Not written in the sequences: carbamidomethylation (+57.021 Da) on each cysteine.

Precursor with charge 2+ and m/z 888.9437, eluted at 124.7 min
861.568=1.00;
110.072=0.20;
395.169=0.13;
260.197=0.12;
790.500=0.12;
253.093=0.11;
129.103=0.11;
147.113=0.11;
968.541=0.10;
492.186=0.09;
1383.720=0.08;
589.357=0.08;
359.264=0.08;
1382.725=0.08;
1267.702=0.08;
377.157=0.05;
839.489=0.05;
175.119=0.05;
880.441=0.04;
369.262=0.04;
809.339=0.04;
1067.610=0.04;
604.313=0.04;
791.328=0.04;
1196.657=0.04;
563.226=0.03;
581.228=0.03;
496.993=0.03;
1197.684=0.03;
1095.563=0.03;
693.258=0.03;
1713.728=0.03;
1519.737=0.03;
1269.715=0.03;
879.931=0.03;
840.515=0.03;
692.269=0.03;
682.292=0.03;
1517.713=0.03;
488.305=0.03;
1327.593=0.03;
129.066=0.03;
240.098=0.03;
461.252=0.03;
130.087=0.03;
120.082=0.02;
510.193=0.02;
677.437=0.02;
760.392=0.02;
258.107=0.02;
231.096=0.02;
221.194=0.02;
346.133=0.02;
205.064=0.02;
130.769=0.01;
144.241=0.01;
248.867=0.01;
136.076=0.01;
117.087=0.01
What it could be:
1. EQHDAEVEHLTEVLK: very strong, 99%
Explained intensity: 54%
Source protein: Coiled-coil domain-containing protein 138 (CCDC138, Q96M89)
Location: 245-259
Species: Homo sapiens
Measured neutral mass: 1775.873 Da
Interpreted peaks: 110.072 = immonium H, 129.103 = y1-H2O, 130.087 = y1-NH3, 147.113 = y1, 231.096 = int TE, 240.098 = b2-H2O, 253.093 = int HD, 258.107 = b2, 260.197 = y2, 359.264 = y3, 377.157 = b3-H2O, 395.169 = b3, 488.305 = y4, 492.186 = b4-H2O, 510.193 = b4, 563.226 = b5-H2O, 581.228 = b5, 589.357 = y5, 692.269 = b6-H2O, 693.258 = b6-NH3, 760.392 = y13^2+, 791.328 = b7-H2O, 809.339 = b7, 839.489 = y7, 879.931 = precursor-H2O^2+, 880.441 = precursor-NH3^2+, 968.541 = y8, 1067.610 = y9, 1196.657 = y10, 1267.702 = y11, 1382.725 = y12, 1383.720 = y12 isotope, 1517.713 = b13

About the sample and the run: The sample analysed here came from Homo sapiens. Recorded for this sample: strain: HEK293T; material: cells; method: Q Exactive, data-dependent MS/MS. The digest was prepared with trypsin. Fragmentation was carried out by HCD.